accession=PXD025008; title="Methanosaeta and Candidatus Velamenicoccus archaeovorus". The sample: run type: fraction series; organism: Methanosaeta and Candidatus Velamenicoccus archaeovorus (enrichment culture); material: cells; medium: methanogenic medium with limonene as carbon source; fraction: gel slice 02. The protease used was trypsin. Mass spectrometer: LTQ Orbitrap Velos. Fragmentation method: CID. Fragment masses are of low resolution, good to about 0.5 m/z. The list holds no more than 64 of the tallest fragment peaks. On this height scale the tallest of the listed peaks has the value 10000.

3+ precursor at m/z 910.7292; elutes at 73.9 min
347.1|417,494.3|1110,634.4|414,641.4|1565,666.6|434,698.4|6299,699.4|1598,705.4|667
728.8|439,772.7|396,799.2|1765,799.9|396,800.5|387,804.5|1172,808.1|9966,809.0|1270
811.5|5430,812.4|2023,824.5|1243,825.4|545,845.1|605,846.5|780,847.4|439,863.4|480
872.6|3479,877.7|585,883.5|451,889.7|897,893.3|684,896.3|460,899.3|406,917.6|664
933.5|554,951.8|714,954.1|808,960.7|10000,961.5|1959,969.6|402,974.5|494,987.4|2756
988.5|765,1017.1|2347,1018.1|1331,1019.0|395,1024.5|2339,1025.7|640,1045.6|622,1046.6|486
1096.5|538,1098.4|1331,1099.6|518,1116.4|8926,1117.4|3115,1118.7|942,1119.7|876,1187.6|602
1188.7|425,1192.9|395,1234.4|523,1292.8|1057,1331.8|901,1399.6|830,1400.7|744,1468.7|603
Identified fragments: 347.1 [y3]; 494.3 [y4]; 641.4 [y5]; 698.4 [y6]; 811.5 [y7]; 1024.5 [y9]; 1187.6 [y10]; 1331.8 [y12]; 666.6 [y12^2]; 808.1 [y14^2]; 872.6 [y15^2]; 954.1 [y16^2]; 824.5 [b7]; 987.4 [b8]; 1116.4 [b9]; 1399.6 [b11]; 728.8 [b12^2]; 960.7 [b16^2]; 1017.1 [b17^2]; 1045.6 [b18^2]; 1292.8 [b22^2]; 863.4 [y15-H2O^2]; 1098.4 [b9-H2O]; 845.1 [b14-H2O^2]; 699.4 [y6+i]; 812.4 [y7+i]; 825.4 [b7+i]; 988.5 [b8+i]; 1025.7 [y9+i]; 1117.4 [b9+i]; 1188.7 [y10+i]; 1400.7 [b11+i]
Sequence: VM[Oxidation]ADDFEYEPWGSYNVIGFM[Oxidation]AEK (prob. 99%)
Modifications: oxidation on M2 and oxidation on M20
Molecular formula: C124H172N26O40S2
Theoretical neutral mass: 2729.1666 Da
Precursor error: -0.3 ppm
Intensity explained: 77%
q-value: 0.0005
Neutral mass: 2729.166 Da